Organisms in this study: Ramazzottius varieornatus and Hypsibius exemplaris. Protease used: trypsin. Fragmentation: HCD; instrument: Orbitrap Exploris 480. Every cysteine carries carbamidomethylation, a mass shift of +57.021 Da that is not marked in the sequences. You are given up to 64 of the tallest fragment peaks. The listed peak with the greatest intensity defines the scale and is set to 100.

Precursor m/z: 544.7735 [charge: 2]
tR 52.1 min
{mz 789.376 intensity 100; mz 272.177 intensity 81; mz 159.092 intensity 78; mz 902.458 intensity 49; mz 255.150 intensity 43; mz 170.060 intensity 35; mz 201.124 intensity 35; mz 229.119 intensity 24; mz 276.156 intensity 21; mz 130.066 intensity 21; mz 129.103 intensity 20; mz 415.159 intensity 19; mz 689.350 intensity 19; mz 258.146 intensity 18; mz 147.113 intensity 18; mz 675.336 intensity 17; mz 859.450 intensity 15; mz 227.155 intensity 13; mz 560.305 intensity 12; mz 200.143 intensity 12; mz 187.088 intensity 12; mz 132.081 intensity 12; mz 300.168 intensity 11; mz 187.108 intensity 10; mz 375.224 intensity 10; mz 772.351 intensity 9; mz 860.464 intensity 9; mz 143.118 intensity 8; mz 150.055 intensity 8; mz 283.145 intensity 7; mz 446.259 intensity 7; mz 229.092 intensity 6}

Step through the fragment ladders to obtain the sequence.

Charge 2+ and m/z 544.7735 put the neutral mass of the precursor at 1087.532 Da.

We read the y series from the C-terminus, starting from water plus a proton (19.018):
y1 147.113: +128.095 = K
y2 276.156: +129.043 = E
y3 375.224: +99.068 = V
y4 446.259: +71.035 = A
y5 560.305: +114.046 = N
y6 675.336: +115.031 = D
y7 789.376: +114.040 = N
y8 902.458: +113.082 = L/I
From the last y ion to the whole peptide (MH+): 186.08 = W

Matched peptide: WLNDNAVEK. Calculated mass: 1087.530 Da. The masses do not tell L from I, so that choice is not read from the ladders.

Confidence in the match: near certain, 99%
Interpreted peaks:
ion	m/z
y1	147.113
y2	276.156
y3	375.224
y4	446.259
y5	560.305
y6	675.336
y7	789.376
y8	902.458
b2	300.168
y1-H2O	129.103
y2-H2O	258.146
y7-NH3	772.351
a2	272.177
int(VE-CO)	201.124
int(VE)	229.119
int(NDNA)	415.159
imm. W	159.092